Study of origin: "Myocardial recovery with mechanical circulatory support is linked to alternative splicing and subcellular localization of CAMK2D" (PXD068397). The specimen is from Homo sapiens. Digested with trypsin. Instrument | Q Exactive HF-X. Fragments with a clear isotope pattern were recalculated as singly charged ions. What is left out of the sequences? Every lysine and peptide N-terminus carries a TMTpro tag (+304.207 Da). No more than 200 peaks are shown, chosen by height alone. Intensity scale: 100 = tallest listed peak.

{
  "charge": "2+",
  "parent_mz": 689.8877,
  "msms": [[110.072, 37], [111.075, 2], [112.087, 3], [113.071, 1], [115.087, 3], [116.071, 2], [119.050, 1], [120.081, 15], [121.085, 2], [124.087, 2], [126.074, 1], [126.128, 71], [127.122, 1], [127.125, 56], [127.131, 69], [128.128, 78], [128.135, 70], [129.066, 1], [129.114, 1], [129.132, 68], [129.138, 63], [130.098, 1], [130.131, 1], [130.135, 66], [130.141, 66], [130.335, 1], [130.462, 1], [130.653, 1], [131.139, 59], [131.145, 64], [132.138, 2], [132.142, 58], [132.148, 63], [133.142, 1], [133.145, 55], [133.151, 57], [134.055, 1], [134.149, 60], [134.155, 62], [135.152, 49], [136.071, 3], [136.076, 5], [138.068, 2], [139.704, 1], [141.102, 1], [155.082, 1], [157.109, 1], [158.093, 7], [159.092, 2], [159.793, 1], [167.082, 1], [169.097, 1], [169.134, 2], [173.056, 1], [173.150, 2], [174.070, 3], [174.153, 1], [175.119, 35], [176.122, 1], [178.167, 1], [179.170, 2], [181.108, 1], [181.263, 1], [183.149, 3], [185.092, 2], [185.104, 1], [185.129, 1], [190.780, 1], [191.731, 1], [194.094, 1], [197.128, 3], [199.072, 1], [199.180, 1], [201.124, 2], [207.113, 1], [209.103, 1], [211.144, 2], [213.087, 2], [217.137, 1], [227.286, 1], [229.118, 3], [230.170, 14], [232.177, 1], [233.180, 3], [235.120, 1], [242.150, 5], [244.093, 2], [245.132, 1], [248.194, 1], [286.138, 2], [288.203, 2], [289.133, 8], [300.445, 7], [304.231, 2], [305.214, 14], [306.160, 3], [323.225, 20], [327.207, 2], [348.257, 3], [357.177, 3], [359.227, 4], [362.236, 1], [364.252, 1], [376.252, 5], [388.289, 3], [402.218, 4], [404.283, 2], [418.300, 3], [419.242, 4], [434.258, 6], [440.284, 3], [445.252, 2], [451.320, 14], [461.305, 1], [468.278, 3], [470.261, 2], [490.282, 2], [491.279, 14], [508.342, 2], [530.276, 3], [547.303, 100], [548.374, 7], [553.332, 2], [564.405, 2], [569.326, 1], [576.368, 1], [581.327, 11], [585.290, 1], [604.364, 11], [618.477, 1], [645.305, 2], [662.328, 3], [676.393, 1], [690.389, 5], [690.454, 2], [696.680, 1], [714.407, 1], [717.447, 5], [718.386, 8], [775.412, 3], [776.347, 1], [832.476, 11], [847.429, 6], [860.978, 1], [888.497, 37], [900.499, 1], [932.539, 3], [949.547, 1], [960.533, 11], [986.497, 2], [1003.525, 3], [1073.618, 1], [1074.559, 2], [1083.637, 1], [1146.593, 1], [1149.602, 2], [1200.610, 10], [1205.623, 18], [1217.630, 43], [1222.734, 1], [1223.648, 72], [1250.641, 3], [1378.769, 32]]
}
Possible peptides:
  ADILDGALMR	99%
Monoisotopic mass: 1377.7611 Da; Error: -0.2 ppm; Share of listed intensity explained: 77%; Backbone bonds with an ion: 9 of 9; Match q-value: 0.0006; Taxon: Homo sapiens
Fragment matches:
- y1, 175.119
- y2, 306.160
- y3, 419.242
- y4, 490.282
- y5, 547.303
- y6, 662.328
- y7, 775.412
- y8, 888.497
- y9, 1003.525
- b1, 376.252
- b2, 491.279
- b3, 604.364
- b4, 717.447
- b5, 832.476
- b7, 960.533
- b8, 1073.618
- y1-H2O, 157.109
- y1-NH3, 158.093
- y2-NH3, 289.133
- y3-NH3, 402.218
- y5-NH3, 530.276
- y6-NH3, 645.305
- y9-NH3, 986.497
- a1, 348.257
- a3, 576.368
- a7, 932.539
- prec, 1378.769
- int GAL, 242.150
- int DGA, 244.093
- int LDG, 286.138
- int LDGA, 357.177
- immonium R-NH3, 112.087
- immonium R, 129.114
- whole tag, 305.214
- reporter ion, 126.128
- reporter ion, 127.122
- reporter ion, 127.125
- reporter ion, 127.131
- reporter ion, 128.128
- reporter ion, 128.135
- reporter ion, 129.132
- reporter ion, 129.138
- reporter ion, 130.131
- reporter ion, 130.135
- reporter ion, 130.141
- reporter ion, 131.139
- reporter ion, 131.145
- reporter ion, 132.138
- reporter ion, 132.142
- reporter ion, 132.148
- reporter ion, 133.142
- reporter ion, 133.145
- reporter ion, 133.151
- reporter ion, 134.149
- reporter ion, 134.155
- reporter ion, 135.152
- y1+i, 176.122